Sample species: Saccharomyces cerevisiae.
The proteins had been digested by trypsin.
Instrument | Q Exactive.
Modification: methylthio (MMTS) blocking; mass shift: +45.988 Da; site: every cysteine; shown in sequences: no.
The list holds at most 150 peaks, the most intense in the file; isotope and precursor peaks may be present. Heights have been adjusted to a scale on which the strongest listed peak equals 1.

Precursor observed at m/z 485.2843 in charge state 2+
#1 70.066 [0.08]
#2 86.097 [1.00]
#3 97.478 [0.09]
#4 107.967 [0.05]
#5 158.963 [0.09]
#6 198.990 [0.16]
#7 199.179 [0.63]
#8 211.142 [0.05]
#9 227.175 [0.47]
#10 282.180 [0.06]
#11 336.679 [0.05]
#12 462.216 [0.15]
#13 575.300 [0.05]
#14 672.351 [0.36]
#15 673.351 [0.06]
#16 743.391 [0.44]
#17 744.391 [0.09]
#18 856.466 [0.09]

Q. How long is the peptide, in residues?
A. 9 residues long.

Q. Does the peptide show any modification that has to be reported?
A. No modifications to list.

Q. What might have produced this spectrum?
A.
1. ILAPLAEDK (confidence 0.99)

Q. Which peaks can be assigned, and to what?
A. 462.216: y4, 575.300: y5, 672.351: y6, 336.679: y6^2, 743.391: y7, 856.466: y8, 227.175: b2, 199.179: a2, 211.142: int(PL), 282.180: int(LAP), 70.066: imm P, 86.097: imm L/I, 673.351: y6 M+1, 744.391: y7 M+1